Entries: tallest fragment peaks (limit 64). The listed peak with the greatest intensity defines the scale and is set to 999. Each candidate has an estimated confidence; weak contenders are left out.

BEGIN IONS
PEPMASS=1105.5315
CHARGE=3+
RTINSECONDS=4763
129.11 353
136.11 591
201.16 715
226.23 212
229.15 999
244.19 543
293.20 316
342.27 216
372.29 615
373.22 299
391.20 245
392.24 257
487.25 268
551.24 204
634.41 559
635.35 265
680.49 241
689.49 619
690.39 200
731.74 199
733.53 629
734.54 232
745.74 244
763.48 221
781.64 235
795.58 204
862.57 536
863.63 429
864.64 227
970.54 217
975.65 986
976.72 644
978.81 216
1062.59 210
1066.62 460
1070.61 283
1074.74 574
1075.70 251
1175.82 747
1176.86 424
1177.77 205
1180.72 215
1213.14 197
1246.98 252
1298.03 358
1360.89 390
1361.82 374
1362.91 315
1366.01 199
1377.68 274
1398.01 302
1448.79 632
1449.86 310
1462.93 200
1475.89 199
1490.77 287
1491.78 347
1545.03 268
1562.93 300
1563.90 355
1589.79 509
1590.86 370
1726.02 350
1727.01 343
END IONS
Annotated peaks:
y2 244.19
y3 372.29
y4 487.25
y5 634.41
y6 733.53
y7 862.57
y8 975.65
y9 1074.74
y10 1175.82
y11 1246.98
y12 1360.89
y13 1475.89
y14 1562.93
y15 1726.02
y23++ 1298.03
y25++ 1398.01
b2 229.15
b3 392.24
b12 1377.68
b12++ 689.49
b13 1490.77
b14 1589.79
b14++ 795.58
b19++ 1070.61
y1-H2O 129.11
y2-H2O 226.23
a2 201.16
imm Y 136.11
y5 iso1 635.35
y6 iso1 734.54
y8 iso1 976.72
y9 iso1 1075.70
y10 iso1 1176.86
y12 iso1 1361.82
y14 iso1 1563.90
b14 iso1 1590.86
y15 iso1 1727.01
Peptide: VEYEAEGIDHSM(ox)IVYSDNATVLEVFDKPK
ID confidence: high, 99%
Other possibilities: -
Modified residues: oxidation on M12
Theoretical neutral mass: 3313.5700 Da
Cleavages seen: 20 of 28
Order taken from the database: V1-E2, A5-E6, G7-M12, P28-K29

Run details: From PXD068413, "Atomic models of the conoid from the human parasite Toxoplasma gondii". The sample was obtained from Toxoplasma gondii. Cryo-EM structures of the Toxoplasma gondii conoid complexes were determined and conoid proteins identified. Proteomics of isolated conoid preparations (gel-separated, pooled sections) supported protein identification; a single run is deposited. Peptides were generated by digestion with trypsin. The mass spectrometer was Orbitrap Eclipse. Fragment tolerance: 0.5 m/z.